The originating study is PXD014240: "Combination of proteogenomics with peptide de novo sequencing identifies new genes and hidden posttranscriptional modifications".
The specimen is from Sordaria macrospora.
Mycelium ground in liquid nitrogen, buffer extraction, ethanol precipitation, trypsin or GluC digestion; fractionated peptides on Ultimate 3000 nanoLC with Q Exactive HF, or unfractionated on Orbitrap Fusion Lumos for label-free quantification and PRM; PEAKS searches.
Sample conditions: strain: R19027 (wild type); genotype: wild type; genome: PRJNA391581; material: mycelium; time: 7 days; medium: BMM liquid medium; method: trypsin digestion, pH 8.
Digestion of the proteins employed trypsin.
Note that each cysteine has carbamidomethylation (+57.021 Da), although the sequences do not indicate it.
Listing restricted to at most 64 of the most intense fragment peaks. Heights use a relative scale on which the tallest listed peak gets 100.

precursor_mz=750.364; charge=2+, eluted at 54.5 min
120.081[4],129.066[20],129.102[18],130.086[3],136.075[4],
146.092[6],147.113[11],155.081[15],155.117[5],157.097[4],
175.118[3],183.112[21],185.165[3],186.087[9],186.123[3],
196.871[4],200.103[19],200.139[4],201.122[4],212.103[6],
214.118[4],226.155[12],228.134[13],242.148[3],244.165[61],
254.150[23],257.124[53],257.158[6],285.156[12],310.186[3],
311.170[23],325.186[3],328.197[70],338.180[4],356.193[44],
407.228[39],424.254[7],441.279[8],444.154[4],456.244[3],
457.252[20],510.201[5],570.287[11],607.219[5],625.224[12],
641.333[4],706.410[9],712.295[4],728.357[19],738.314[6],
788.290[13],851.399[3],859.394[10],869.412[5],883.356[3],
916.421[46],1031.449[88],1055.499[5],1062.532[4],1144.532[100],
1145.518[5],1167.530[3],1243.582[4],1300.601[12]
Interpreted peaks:
147.113 → y1 +K
244.165 → y2 +P
407.228 → y3 +Y
570.287 → y4 +Y
728.357 → y6 +SA
916.421 → y8 +GM
1031.449 → y9 +D
1144.532 → y10 +I
129.066 → b2 +GA
200.103 → b3 +A
257.124 → b4 +G
356.193 → b5 +V
859.394 → b10
129.102 → y1-H2O
130.086 → y1-NH3
226.155 → y2-H2O
338.180 → b5-H2O
328.197 → a5
157.097 → GV internal
228.134 → AGV internal
136.075 → immonium Y
Possible sequences:
1. GAAGVIDGMSAYYPK (near certain)
Chemical formula: C67H102N16O21S
Calculated mass: 1498.7126 Da
Cleavages seen: 12 of 14
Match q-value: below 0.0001
Species: Sordaria macrospora
Precursor neutral mass: 1498.713 Da
Cleavage: one end was not made by the enzyme
Residues whose order the peaks leave open: G1-A2, G8-M9